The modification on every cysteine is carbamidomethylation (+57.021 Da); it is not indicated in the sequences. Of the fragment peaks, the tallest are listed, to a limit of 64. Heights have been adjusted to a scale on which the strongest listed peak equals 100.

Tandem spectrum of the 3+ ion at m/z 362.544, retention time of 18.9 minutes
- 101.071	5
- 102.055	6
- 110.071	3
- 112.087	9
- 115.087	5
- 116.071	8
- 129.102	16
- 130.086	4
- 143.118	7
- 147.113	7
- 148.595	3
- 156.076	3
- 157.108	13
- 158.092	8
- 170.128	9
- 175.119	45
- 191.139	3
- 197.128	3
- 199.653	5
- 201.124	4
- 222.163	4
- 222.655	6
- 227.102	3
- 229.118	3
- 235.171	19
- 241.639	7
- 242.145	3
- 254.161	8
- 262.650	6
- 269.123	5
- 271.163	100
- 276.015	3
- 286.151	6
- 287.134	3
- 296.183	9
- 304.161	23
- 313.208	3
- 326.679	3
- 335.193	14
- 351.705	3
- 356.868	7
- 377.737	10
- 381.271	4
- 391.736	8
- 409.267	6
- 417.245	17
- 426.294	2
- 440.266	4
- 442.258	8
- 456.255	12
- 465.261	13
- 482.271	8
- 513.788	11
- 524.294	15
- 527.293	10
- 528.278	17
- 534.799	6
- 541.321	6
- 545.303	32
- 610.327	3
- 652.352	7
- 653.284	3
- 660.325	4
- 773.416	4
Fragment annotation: [(271.163, "b4²⁺"), (175.119, "y1"), (545.303, "y4"), (304.161, "y2"), (528.278, "y4-NH3"), (417.245, "y3"), (524.294, "b4-NH3"), (335.193, "b5²⁺"), (157.108, "b2²⁺"), (465.261, "y7²⁺"), (456.255, "b7²⁺"), (527.293, "y4-H2O"), (112.087, "imm. R-NH3"), (296.183, "b2-NH3"), (391.736, "b6²⁺"), (158.092, "y1-NH3"), (652.352, "b5-NH3"), (356.868, "p-NH3³⁺"), (102.055, "imm. E"), (262.650, "b4-NH3²⁺"), (541.321, "b4"), (286.151, "y2-H2O"), (409.267, "b3-NH3"), (101.071, "imm. Q"), (201.124, "internal LD-CO"), (660.325, "y5"), (773.416, "y6"), (326.679, "b5-NH3²⁺"), (287.134, "y2-NH3"), (148.595, "b2-NH3²⁺"), (313.208, "b2"), (229.118, "internal LD"), (426.294, "b3")]
Proposed peptides:
  RRLDQLER | 0.99
Chemical formula: C44H80N18O14 | Bond coverage: 7 of 7 | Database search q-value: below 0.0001 | Protein: Coiled-coil domain-containing protein 124 (CCDC124, Q96CT7) | Position in protein: 59-66 | Protein's organism: Homo sapiens | Neutral mass: 1084.610 Da

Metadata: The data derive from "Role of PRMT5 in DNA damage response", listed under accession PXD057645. Species sampled: Homo sapiens. Proteolysis: trypsin. The spectra come from Orbitrap Exploris 240, and fragmentation was by HCD.